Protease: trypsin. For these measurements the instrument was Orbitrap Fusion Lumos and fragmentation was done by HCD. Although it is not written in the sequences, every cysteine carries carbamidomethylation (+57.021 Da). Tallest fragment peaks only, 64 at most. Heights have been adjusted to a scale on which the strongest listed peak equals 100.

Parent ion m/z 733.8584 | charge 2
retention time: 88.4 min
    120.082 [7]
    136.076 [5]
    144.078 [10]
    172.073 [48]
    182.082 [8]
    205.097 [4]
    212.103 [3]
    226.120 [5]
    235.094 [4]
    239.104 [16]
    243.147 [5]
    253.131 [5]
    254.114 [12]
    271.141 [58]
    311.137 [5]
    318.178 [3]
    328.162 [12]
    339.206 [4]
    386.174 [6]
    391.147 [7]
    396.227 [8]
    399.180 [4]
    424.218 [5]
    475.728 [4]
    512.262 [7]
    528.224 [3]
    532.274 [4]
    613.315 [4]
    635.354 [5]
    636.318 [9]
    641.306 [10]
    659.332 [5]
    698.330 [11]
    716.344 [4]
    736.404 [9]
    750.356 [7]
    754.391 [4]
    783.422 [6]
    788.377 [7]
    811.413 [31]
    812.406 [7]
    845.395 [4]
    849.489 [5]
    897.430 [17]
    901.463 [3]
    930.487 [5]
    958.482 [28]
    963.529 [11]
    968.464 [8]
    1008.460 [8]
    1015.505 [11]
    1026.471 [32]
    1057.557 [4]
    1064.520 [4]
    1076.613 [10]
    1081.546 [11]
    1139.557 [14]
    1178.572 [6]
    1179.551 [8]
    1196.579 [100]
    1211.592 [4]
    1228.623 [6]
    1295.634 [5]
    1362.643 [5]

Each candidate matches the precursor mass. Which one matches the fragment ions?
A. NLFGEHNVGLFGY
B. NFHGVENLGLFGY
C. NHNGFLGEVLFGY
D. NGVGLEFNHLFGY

Chosen: D (NGVGLEFNHLFGY). b and y ions matched to peaks: 7 for A, 7 for B, 6 for C and 15 for D.

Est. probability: 0.99
Identified fragments: [(120.082, "imm F"), (136.076, "imm Y"), (144.078, "a2"), (172.073, "b2"), (182.082, "y1"), (205.097, "internal FG"), (239.104, "y2"), (243.147, "a3"), (253.131, "b3-H2O"), (254.114, "b3-NH3"), (271.141, "b3"), (311.137, "b4-NH3"), (328.162, "b4"), (386.174, "y3"), (399.180, "internal FNH"), (424.218, "b5-NH3"), (475.728, "b9-H2O^2"), (512.262, "internal FNHL"), (528.224, "internal EFNH"), (532.274, "b10-H2O^2"), (636.318, "y5"), (750.356, "y6"), (897.430, "y7"), (968.464, "b9"), (1008.460, "y8-H2O"), (1026.471, "y8"), (1064.520, "b10-NH3"), (1081.546, "b10"), (1139.557, "y9"), (1178.572, "y10-H2O"), (1179.551, "y10-NH3"), (1196.579, "y10"), (1211.592, "b11-NH3"), (1228.623, "b11")]